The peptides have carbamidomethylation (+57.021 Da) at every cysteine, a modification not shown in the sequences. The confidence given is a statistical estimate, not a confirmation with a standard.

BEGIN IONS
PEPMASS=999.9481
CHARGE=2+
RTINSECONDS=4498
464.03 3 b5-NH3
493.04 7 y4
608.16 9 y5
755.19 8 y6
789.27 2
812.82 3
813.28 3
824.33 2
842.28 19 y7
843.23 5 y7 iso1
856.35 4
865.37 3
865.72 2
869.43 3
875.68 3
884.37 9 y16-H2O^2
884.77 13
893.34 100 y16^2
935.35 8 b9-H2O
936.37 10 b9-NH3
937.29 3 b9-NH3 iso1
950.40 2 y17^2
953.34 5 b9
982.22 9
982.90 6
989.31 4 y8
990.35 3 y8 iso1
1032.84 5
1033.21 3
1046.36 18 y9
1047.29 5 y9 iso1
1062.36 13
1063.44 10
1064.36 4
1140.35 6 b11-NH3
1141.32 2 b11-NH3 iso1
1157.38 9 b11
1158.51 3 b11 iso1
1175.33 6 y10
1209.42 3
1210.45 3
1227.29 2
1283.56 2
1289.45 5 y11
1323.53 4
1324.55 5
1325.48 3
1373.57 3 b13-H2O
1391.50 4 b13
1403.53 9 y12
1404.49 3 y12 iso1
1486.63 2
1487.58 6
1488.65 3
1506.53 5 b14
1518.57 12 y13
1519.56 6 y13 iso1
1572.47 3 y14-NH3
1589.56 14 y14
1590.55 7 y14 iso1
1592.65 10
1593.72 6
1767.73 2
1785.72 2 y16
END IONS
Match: VNPVADNNEGFSFDFNGR (99%)
Modified residues: none
Mass error: -2.6 ppm
Bond coverage: 13 of 17
Precursor neutral mass: 1997.882 Da
Residues the ladder does not order: P3-V4, F15-R18

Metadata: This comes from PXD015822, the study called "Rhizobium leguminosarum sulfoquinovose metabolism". The origin of the sample is Rhizobium cf. leguminosarum. Conditions of this sample: material: whole cell lysate; treatment: sulfoquinovose. The digestion used trypsin. Instrument and fragmentation method: LTQ Orbitrap Elite, CID. Fragment m/z values are accurate only to about 0.5.